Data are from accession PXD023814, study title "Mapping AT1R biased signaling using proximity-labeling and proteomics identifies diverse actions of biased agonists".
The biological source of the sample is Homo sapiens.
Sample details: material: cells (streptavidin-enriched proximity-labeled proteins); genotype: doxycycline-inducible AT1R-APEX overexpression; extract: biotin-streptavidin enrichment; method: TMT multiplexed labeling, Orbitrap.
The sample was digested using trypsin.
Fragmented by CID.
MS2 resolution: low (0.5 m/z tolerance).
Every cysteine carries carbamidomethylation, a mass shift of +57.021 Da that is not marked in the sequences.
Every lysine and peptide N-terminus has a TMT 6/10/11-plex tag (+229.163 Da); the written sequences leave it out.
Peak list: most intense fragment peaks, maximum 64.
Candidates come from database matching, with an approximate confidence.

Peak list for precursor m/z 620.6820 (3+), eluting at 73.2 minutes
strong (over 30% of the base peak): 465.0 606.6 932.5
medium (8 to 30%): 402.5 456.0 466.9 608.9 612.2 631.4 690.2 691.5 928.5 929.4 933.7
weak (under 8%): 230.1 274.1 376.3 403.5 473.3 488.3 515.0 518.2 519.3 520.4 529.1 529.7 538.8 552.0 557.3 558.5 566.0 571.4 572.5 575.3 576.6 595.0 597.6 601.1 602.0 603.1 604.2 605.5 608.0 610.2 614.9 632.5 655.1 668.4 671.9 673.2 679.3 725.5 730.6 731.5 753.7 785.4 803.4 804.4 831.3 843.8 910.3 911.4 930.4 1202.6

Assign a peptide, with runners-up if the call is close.
VFVDLEPTVIDEVR (confidence 0.99)

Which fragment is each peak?
274.1 -> y2; 402.5 -> b5^2; 456.0 -> y8-18^2 or y8-17^2; 465.0 -> y8^2; 466.9 -> b6^2; 518.2 -> y4; 575.3 -> b3; 606.6 -> b9-18^2; 631.4 -> y5; 632.5 -> y5 M+1; 671.9 -> b10^2; 690.2 -> b4; 803.4 -> b5; 831.3 -> y7; 928.5 -> y8; 929.4 -> y8 M+1; 932.5 -> b6

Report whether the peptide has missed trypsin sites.
There are none.

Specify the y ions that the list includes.
y2, y4, y5, y7 and y8.